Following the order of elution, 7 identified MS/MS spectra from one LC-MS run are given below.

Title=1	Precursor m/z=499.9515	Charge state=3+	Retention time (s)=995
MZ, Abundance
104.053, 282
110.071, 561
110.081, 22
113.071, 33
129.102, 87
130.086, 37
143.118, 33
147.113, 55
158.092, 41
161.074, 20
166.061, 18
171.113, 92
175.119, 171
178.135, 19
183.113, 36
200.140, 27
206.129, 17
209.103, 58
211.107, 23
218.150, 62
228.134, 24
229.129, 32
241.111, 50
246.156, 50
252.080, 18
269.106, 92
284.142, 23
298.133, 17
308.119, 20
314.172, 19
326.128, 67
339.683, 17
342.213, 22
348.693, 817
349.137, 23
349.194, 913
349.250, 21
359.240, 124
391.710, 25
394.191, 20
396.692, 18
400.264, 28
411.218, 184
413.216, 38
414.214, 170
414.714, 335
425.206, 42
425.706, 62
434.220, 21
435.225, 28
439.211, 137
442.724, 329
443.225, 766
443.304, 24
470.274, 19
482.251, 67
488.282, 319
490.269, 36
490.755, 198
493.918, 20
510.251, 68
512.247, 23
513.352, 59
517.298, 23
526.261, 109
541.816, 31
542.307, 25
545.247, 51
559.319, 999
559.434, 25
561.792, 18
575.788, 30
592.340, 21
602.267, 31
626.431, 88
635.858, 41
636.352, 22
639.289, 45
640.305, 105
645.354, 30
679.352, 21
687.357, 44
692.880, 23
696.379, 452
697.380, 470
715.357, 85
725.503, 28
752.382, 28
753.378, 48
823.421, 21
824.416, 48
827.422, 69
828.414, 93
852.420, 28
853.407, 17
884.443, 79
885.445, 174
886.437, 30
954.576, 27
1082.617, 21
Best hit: LNSTGANDVIIRPK, probability 90%
Molecular formula: C64H112N20O21 | Species: Akkermansia muciniphila | Measured neutral mass: 1496.833 Da
Annotated peaks:
y1-H2O	129.102
y1-NH3	130.086
y1	147.113
a2	200.140
b2-NH3	211.107
b2	228.134
y3	400.264
y4	513.352
b6-H2O	526.261
y10 2+	541.816
y11 2+	592.340
y5	626.431
y12 2+	635.858
b7-H2O	640.305
y13 2+	692.880
y6	725.503
y8	954.576
y10	1082.617
Likely interfering peptide: RWSDGLHQAVEAK (3+), giving y2 218.150, y5 517.298, b4 545.247, b5 602.267, y6 645.354

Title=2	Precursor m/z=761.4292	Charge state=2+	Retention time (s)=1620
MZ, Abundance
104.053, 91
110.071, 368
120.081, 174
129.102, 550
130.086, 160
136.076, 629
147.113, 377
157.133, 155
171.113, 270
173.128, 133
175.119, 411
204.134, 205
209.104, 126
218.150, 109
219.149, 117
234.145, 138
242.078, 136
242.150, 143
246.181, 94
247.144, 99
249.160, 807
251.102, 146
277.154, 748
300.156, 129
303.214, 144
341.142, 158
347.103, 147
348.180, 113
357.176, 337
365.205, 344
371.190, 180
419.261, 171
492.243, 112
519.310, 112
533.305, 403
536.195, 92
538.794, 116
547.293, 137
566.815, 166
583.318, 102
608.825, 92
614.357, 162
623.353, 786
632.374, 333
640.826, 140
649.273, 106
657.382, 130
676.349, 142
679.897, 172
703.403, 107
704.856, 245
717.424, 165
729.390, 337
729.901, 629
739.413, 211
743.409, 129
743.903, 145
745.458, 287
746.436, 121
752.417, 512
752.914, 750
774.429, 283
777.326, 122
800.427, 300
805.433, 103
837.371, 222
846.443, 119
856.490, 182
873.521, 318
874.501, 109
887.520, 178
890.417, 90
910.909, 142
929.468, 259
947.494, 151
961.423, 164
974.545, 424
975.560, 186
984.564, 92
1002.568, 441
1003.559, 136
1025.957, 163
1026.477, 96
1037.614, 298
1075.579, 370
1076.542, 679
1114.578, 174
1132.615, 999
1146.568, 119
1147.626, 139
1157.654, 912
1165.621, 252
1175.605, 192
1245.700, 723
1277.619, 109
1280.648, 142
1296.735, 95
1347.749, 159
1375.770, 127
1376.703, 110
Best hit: YLLGTSIARPCISK, probability 99%
Molecular formula: C68H116N18O19S | Species: Akkermansia muciniphila | Measured neutral mass: 1520.844 Da
Annotated peaks:
y1-H2O	129.102
y1-NH3	130.086
immonium Y	136.076
y1	147.113
y2	234.145
a2	249.160
b2	277.154
y5	547.293
y11 2+	566.815
y12 2+	623.353
y13 2+	679.897
parent-H2O 2+	752.417
parent-NH3 2+	752.914
y7	774.429
y8	887.520
y9	974.545
b9	975.560
y11	1132.615
y12	1245.700

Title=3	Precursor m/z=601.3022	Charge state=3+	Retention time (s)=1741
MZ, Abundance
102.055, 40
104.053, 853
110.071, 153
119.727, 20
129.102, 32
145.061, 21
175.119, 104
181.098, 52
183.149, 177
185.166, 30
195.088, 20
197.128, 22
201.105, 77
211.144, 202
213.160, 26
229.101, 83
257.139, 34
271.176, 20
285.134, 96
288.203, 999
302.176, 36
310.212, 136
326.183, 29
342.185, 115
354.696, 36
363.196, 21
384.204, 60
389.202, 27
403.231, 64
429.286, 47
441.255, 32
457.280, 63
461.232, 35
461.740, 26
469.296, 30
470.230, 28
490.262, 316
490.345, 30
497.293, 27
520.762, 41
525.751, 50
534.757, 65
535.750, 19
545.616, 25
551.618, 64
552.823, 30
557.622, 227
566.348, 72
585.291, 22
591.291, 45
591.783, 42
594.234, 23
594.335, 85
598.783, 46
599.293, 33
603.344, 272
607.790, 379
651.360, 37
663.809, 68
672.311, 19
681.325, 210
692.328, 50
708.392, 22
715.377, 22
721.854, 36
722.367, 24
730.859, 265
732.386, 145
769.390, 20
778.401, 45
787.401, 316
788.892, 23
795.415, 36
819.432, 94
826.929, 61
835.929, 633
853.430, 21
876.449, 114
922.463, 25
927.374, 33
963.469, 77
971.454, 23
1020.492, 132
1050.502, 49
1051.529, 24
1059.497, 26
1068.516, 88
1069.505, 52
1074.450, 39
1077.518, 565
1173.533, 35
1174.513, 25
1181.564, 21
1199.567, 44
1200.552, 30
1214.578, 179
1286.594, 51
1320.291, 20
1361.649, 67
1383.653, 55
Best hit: MPLVFHGGSGSELSDIR, probability 99%
Molecular formula: C78H124N22O25S | Species: Akkermansia muciniphila | Measured neutral mass: 1800.885 Da
Annotated peaks:
immonium E	102.055
immonium M	104.053
immonium H	110.071
int GS	145.061
y1	175.119
int PL-CO	183.149
int LV-CO	185.166
int HG	195.088
a2	201.105
int PL	211.144
int LV	213.160
b2	229.101
int FH-CO	257.139
y2-NH3	271.176
int FH	285.134
y2	288.203
y5 2+	302.176
int PLV	310.212
b3	342.185
b6 2+	363.196
int VFH	384.204
y3	403.231
b4	441.255
int PLVF	457.280
y4	490.262
b11 2+	535.750
y16 3+	557.622
y12-H2O 2+	598.783
y5	603.344
y12 2+	607.790
int PLVFHG	651.360
y13-H2O 2+	672.311
y13 2+	681.325
y14-H2O 2+	721.854
y14 2+	730.859
y6	732.386
y15-H2O 2+	778.401
y15 2+	787.401
y7	819.432
y16-H2O 2+	826.929
y16 2+	835.929
y8	876.449
y9	963.469
y10	1020.492
y11-H2O	1059.497
y11	1077.518
b12	1199.567
y12	1214.578
y13	1361.649

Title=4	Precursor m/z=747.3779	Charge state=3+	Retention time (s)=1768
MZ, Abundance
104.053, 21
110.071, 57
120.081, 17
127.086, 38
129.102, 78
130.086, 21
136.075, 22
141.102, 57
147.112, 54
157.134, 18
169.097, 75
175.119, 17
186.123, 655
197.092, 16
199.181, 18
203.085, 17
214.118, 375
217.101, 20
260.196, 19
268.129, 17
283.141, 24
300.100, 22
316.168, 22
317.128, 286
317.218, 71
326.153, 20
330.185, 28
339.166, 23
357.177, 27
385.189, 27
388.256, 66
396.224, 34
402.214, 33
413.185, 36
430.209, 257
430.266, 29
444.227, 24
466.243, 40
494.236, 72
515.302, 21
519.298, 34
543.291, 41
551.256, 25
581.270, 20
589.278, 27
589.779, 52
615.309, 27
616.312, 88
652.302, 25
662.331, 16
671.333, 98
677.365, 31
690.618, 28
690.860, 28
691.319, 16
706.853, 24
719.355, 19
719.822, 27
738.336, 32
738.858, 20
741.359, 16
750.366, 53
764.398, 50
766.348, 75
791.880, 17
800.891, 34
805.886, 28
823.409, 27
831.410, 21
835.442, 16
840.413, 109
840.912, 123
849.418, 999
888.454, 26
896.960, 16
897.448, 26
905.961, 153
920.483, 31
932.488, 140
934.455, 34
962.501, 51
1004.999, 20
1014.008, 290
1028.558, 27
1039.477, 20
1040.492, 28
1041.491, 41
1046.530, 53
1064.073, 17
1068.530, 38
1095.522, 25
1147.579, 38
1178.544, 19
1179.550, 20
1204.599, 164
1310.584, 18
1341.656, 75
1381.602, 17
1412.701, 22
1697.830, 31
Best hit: NVCLIPTSAHGTNPASSAMAGLK, probability 99%
Molecular formula: C94H158N28O31S2 | Species: Akkermansia muciniphila | Measured neutral mass: 2239.112 Da
Annotated peaks:
immonium M	104.053
immonium H	110.071
y1-H2O	129.102
y1-NH3	130.086
int PA-CO	141.102
y1	147.112
int PA	169.097
a2	186.123
b2-NH3	197.092
int VC	203.085
b2	214.118
int CL	217.101
y2	260.196
int NPA	283.141
b3-NH3	300.100
int VCL	316.168
b3	317.128
y3	317.218
y7-H2O 2+	330.185
int PTSA	357.177
y4	388.256
a4	402.214
b4-NH3	413.185
b4	430.209
int PTSAH	494.236
a5	515.302
y5	519.298
b5	543.291
int PTSAHG	551.256
y14-H2O 2+	662.331
y14 2+	671.333
y7	677.365
y15 2+	706.853
y16 2+	750.366
y8	764.398
y17-H2O 2+	791.880
y17 2+	800.891
y9	835.442
y18-H2O 2+	840.413
y18-NH3 2+	840.912
y18 2+	849.418
y19-H2O 2+	896.960
y19-NH3 2+	897.448
y19 2+	905.961
y10	932.488
y20 2+	962.501
y21-H2O 2+	1004.999
y21 2+	1014.008
y11	1046.530
y12	1147.579
y13	1204.599
y14	1341.656
y15	1412.701
y18	1697.830

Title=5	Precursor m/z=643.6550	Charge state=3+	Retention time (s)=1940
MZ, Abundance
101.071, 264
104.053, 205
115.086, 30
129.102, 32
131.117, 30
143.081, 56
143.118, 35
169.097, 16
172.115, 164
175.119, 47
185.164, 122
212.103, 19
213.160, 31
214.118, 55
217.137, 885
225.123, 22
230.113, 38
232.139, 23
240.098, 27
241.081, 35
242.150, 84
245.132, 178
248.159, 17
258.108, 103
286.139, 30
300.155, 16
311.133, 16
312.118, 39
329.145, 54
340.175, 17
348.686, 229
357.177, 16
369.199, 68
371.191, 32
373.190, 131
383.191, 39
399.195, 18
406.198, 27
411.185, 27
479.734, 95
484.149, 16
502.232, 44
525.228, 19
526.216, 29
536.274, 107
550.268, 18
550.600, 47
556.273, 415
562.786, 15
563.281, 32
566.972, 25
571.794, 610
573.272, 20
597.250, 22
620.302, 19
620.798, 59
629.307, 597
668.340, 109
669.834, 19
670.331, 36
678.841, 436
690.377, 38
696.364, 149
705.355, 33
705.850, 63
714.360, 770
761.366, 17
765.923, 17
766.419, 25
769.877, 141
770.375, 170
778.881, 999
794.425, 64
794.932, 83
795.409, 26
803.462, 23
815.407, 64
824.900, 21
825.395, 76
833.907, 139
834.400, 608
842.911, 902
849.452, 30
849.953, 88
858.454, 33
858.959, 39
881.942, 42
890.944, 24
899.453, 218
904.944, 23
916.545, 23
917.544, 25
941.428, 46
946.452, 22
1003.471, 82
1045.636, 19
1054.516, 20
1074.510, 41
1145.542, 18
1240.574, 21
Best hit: MLQEAVDALFDNGRHGR, probability 99%
Molecular formula: C81H129N27O26S | Species: Akkermansia muciniphila | Measured neutral mass: 1927.943 Da
Annotated peaks:
immonium Q	101.071
immonium M	104.053
y1	175.119
a2	217.137
int QE-CO	230.113
y2	232.139
int QE-H2O	240.098
int LQ	242.150
b2	245.132
int QE	258.108
int AVD	286.139
int EAV	300.155
int QEA-H2O	311.133
int QEA	329.145
y6-NH3 2+	340.175
y6 2+	348.686
int AVDA	357.177
y3	369.199
int LQE	371.191
b3	373.190
y7 2+	406.198
y8 2+	479.734
b4	502.232
y9 2+	536.274
y10-H2O 2+	562.786
y10-NH3 2+	563.281
y10 2+	571.794
b5	573.272
y11-H2O 2+	620.302
y11-NH3 2+	620.798
y11 2+	629.307
y12-H2O 2+	669.834
y12-NH3 2+	670.331
y12 2+	678.841
y6	696.364
y13-H2O 2+	705.355
y13-NH3 2+	705.850
y13 2+	714.360
y14-H2O 2+	769.877
y14-NH3 2+	770.375
y14 2+	778.881
y15-H2O 2+	833.907
y15-NH3 2+	834.400
y15 2+	842.911
y16-NH3 2+	890.944
y16 2+	899.453
y8-NH3	941.428
y9-NH3	1054.516
y11-NH3	1240.574
Likely interfering peptide: AAAAGMFPGGYFK (2+), giving b2 143.081, b3 214.118, y6 668.340, y7 815.407, y8 946.452, y9 1003.471, y10 1074.510, y11 1145.542

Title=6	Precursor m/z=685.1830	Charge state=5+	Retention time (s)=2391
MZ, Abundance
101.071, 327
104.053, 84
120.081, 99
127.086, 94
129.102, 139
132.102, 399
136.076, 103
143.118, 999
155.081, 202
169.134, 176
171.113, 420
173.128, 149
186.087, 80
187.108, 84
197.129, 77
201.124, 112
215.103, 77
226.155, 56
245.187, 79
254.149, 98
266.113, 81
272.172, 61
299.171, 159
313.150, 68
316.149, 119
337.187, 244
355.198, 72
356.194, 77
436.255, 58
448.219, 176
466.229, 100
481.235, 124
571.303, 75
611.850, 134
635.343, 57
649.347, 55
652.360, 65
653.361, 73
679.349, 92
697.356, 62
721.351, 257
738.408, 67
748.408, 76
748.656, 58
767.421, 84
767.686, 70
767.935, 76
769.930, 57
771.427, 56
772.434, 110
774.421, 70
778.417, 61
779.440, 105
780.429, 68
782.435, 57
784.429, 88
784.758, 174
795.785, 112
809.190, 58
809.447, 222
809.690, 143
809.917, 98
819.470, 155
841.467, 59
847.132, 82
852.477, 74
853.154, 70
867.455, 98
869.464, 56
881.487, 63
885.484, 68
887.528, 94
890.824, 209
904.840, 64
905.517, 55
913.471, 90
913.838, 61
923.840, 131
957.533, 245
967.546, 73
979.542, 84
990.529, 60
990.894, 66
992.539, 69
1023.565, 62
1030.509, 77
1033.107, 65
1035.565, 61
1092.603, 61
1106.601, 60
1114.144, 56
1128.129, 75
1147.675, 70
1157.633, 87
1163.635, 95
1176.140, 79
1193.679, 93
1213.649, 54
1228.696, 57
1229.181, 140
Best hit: AVQGPVTVDVAASYLQKHPNAKFLLDKGAASLL, probability 99%
Molecular formula: C156H253N41O45 | Species: Akkermansia muciniphila | Measured neutral mass: 3420.879 Da
Annotated peaks:
immonium Q	101.071
immonium F	120.081
y1	132.102
immonium Y	136.076
a2	143.118
b2	171.113
y2	245.187
int GPV	254.149
b3	299.171
int TVD	316.149
int GPVT	355.198
b4	356.194
b7-H2O	635.343
b7	653.361
y8	774.421
y15 2+	779.440
y22 3+	795.785
y23 3+	819.470
y24 3+	852.477
b9	867.455
y9	887.528
y25 3+	890.824
y26 3+	923.840
y27 3+	957.533
y18-NH3 2+	967.546
y20 2+	1114.144
y11	1147.675
y21 2+	1157.633
y23 2+	1228.696

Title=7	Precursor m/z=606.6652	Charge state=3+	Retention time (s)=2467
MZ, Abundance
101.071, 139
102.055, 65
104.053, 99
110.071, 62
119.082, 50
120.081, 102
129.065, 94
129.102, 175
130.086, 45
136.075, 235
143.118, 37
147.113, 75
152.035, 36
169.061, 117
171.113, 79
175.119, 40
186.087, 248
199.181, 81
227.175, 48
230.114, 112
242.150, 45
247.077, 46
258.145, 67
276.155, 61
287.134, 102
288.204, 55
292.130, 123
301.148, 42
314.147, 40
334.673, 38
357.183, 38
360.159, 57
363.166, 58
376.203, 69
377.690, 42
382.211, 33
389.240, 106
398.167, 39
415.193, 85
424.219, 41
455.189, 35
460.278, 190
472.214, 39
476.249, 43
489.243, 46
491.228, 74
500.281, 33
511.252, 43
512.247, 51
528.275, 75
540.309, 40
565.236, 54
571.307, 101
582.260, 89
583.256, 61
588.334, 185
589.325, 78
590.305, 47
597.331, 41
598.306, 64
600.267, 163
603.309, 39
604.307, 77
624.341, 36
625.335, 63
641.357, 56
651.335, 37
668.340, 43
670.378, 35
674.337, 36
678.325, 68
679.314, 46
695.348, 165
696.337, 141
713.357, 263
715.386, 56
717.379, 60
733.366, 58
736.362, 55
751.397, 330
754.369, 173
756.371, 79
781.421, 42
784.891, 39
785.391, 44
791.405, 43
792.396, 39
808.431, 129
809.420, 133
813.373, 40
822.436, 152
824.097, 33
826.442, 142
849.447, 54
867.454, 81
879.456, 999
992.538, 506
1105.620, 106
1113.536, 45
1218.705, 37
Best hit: GQTGQQLLLGAYQALEK, probability 98%
Molecular formula: C80H132N22O26 | Species: Akkermansia muciniphila | Measured neutral mass: 1816.974 Da
Annotated peaks:
immonium Q	101.071
immonium E	102.055
int GA	129.065
y1-H2O	129.102
y1-NH3	130.086
immonium Y	136.075
int LG-CO	143.118
y1	147.113
b2-NH3	169.061
int LG	171.113
b2	186.087
int LL-CO	199.181
int LL	227.175
int QT	230.114
int QL	242.150
y2-H2O	258.145
y2	276.155
b3	287.134
int YQ	292.130
int GQQ	314.147
int AYQ	363.166
y6 2+	376.203
y3	389.240
int QTGQ	415.193
b5-NH3	455.189
y4	460.278
b5	472.214
int YQAL	476.249
y5-NH3	571.307
b6-H2O	582.260
y5	588.334
b6	600.267
b7-H2O	695.348
b7-NH3	696.337
b7	713.357
y6	751.397
b8-H2O	808.431
b8-NH3	809.420
y7	822.436
b8	826.442
y8	879.456
y9	992.538
y10	1105.620
y11	1218.705

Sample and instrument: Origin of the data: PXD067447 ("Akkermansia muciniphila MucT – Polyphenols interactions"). In terms of species, the sample is from Akkermansia muciniphila ATCC BAA-835. Recorded for this sample: strain: MucT (ATCC BAA-835); material: cells; medium: basal medium; treatment: vehicle control; time: 21 h. Proteins were subjected to digestion with trypsin. Instrument used: Orbitrap Exploris 480. Fragmentation used: HCD.